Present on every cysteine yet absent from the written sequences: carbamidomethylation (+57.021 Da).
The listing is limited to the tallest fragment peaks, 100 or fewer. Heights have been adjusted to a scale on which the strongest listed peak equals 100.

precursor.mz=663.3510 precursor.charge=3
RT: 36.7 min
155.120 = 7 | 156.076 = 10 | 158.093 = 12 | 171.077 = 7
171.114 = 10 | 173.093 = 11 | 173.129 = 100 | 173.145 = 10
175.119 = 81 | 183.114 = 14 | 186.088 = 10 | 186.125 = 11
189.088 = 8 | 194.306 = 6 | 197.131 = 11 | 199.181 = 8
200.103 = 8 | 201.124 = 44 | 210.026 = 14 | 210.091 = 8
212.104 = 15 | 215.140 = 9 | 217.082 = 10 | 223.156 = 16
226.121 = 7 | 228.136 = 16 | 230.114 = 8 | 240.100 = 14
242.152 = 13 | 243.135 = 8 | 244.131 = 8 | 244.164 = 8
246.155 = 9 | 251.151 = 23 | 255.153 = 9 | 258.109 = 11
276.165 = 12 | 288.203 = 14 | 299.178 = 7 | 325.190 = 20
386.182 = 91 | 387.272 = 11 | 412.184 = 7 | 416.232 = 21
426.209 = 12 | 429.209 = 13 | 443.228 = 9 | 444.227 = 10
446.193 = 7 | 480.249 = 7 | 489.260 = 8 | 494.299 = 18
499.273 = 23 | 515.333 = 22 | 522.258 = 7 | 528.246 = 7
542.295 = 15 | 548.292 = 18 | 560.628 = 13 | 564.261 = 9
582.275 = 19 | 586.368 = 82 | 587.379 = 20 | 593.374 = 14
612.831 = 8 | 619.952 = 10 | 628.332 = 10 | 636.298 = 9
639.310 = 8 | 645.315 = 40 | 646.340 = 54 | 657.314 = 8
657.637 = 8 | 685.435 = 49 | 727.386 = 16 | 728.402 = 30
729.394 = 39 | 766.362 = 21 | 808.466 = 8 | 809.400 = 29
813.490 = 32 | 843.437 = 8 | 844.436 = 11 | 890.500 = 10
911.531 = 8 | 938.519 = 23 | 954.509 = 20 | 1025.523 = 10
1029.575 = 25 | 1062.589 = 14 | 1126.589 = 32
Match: IGGTNVQGMTSEQVAQVLR - probable
Elemental formula: C82H142N26O29S | Theoretical neutral mass: 1987.0157 Da | Intensity explained: 25% | Cleavages seen: 13 of 18 | Protein: InaD-like protein (PATJ, Q8NI35) | Position in protein: 296-314 | Protein's organism: Homo sapiens | Residues whose order the peaks leave open: I1-G2, T4-N5, Q7-G8, M9-T10, S11-E12
Ion assignments:
mz,ion
175.119,y1
288.203,y2
387.272,y3
515.333,y4
586.368,y5
685.435,y6
813.490,y7
1029.575,y9
171.114,b2
228.136,b3
443.228,b5
542.295,b6
727.386,b8
158.093,y1-NH3
446.193,internal TSEQ

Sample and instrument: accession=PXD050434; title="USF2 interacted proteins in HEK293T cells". Sample origin: Homo sapiens. Conditions of this sample: strain: HEK293T; material: cells; genotype: overexpression of GFP-USF2; treatment: GFP-Trap pull-down (bait GFP-USF2); extract: GFP-Trap eluate. Proteins were subjected to digestion with trypsin. Instrument: Orbitrap Exploris 240; fragmentation: HCD.